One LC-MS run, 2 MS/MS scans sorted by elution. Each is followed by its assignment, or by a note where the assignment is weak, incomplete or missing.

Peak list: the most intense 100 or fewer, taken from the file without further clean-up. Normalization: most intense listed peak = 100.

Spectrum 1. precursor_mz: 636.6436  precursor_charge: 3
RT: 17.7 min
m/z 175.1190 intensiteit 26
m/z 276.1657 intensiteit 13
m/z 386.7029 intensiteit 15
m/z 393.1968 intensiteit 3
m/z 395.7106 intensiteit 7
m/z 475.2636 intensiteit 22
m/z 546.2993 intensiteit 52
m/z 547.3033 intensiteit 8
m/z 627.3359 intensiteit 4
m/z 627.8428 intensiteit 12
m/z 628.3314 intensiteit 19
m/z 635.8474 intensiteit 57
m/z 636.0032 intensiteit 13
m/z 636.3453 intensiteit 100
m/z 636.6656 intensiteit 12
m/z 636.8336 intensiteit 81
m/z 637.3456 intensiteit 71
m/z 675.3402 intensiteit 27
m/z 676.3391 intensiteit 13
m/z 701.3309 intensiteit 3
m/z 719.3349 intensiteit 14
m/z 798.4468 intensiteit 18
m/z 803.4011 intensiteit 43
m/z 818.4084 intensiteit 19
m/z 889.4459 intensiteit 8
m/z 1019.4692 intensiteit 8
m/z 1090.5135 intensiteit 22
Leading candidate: none found
Observed mass: 1906.909 Da

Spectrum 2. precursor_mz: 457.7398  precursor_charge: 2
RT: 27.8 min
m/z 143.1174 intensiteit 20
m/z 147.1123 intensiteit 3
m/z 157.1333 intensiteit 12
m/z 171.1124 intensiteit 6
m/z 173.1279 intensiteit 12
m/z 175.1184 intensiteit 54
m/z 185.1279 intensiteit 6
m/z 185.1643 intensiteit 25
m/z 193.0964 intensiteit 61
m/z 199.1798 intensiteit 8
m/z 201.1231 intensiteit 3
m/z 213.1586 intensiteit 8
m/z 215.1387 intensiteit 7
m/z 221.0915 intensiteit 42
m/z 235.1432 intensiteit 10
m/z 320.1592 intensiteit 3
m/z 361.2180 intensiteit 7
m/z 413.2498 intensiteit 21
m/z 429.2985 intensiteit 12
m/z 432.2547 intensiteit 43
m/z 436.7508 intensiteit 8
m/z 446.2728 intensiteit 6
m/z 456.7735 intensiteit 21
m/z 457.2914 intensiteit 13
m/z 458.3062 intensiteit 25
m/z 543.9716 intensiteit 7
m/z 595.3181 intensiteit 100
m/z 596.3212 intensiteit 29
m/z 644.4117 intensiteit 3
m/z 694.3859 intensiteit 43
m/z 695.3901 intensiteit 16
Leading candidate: GYVYAVSR
Estimated probability: 0.90
Close rivals: n/a
Explained intensity: 67%
Observed mass: 913.465 Da
Peak labels:
  175.1184 y1
  361.2180 y3
  432.2547 y4
  595.3181 y5
  694.3859 y6
  221.0915 b2
  320.1592 b3
  193.0964 a2
  143.1174 internal AV-CO
  171.1124 internal AV
  596.3212 y5 M+1
  695.3901 y6 M+1

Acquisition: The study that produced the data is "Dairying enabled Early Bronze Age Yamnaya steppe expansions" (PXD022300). Sample details: organism: Homo sapiens; material: dental calculus (ancient). Proteins were digested with trypsin. Analysis was carried out on Q Exactive HF.